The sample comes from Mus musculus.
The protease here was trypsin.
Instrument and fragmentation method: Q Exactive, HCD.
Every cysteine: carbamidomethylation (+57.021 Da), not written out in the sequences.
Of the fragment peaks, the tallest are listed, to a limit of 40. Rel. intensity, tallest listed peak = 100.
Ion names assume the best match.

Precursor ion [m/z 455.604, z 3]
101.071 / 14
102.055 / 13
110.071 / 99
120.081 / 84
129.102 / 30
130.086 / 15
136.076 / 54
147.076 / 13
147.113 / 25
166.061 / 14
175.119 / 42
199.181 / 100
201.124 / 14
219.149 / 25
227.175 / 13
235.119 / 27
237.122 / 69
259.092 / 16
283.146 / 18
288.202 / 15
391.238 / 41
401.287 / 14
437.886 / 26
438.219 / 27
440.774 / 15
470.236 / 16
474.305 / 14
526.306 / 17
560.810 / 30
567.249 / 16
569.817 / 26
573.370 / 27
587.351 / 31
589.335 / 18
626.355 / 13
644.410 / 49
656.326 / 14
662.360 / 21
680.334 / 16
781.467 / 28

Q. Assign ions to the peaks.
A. imm E at 102.06 | imm H at 110.07 | y1 at 175.12 | a2 at 199.18 | VT internal at 201.12 | b2 at 227.18 | EE internal at 259.09 | y7²⁺ at 391.24 | y8²⁺ at 440.77 | y4 at 474.31 | y10-H2O²⁺ at 560.81 | y10²⁺ at 569.82 | y5 at 573.37 | y11²⁺ at 626.36 | y6 at 644.41 | y7 at 781.47

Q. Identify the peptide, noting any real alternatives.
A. LIEEVHAVVTVR
Chance of being right: 0.99

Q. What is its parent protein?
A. AP-2 complex subunit sigma (Ap2s1, P62743), residues 31 to 42.

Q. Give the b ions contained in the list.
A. b2.